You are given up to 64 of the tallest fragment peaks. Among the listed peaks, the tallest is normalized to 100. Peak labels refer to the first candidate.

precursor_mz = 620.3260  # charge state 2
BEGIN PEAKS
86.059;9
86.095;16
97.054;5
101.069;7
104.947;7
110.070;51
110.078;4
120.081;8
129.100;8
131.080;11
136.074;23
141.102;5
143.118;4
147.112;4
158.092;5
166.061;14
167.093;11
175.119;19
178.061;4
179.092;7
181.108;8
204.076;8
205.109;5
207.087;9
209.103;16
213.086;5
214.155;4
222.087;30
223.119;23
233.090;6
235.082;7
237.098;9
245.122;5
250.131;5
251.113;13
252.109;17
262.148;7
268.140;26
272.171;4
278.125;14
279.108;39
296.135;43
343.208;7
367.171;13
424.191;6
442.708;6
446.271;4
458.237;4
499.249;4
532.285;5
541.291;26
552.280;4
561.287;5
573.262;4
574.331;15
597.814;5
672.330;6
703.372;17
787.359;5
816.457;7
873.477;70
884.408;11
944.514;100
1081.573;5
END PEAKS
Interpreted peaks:
y1 +R 175.119
y2 +S 262.148
y4 +AI 446.271
y5 +Q 574.331
y6 +E 703.372
y7 +I 816.457
y8 +G 873.477
y9 +A 944.514
y10 +H 1081.573
y10^2+ 541.291
b2 +(cam)-TH 296.135
b3 +A 367.171
b4 +G 424.191
y1-NH3 158.092
y2-NH3 245.122
y10-H2O^2+ 532.285
b2-H2O 278.125
a1 131.080
a2 268.140
int(HA-CO) 181.108
int(HA) 209.103
immonium L/I 86.095
immonium Q 101.069
immonium H 110.070
Peptide call: (cam)-THAGIEQAISR
Confidence in the match: 90%
Other candidates: none found
Mods: carbamidomethylation on the N-terminus
Formula: C51H86N18O18
Calculated monoisotopic mass: 1238.6367 Da
Matched intensity: 58%
Bonds covered: 9 of 10
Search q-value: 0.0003
Source protein: Isocitrate lyase (aceA, P0A9G6)
Observed mass: 1238.637 Da
Stretches of unproven order: A8-I9

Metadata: Biological source: Escherichia coli. Protein digestion was performed with trypsin. These are HCD spectra acquired on Q Exactive.